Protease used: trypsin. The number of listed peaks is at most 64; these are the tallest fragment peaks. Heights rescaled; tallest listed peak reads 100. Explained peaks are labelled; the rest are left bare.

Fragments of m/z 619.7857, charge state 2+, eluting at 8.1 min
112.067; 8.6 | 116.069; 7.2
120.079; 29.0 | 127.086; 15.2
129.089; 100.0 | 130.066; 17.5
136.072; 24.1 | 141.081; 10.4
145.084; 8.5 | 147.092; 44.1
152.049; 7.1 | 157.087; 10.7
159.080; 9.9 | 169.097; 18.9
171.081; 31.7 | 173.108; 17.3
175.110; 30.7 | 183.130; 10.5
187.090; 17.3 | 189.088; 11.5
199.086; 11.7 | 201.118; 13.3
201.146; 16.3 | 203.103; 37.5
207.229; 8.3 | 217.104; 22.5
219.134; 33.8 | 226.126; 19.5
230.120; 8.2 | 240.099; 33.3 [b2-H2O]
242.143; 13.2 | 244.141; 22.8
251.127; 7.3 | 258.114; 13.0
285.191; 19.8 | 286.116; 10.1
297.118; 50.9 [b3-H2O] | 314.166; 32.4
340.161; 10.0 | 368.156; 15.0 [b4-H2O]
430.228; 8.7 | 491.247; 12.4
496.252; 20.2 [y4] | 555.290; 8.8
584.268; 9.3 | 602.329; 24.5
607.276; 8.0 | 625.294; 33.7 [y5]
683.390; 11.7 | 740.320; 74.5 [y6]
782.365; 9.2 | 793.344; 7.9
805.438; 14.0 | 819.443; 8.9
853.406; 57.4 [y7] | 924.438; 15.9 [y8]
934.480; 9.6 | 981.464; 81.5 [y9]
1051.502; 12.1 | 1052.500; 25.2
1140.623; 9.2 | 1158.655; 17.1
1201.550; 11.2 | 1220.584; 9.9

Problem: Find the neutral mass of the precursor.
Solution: It comes to 1237.557 Da, via (m/z − 1.00728) × 2.

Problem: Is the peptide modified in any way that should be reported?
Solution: No, there is none to report.

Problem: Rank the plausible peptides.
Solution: EQGALDESAYR
Probability correct: 99%

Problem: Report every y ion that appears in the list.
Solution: y4, y5, y6, y7, y8 and y9.

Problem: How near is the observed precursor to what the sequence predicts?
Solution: m/z calculated: 619.7860. Resulting error: -0.5 ppm.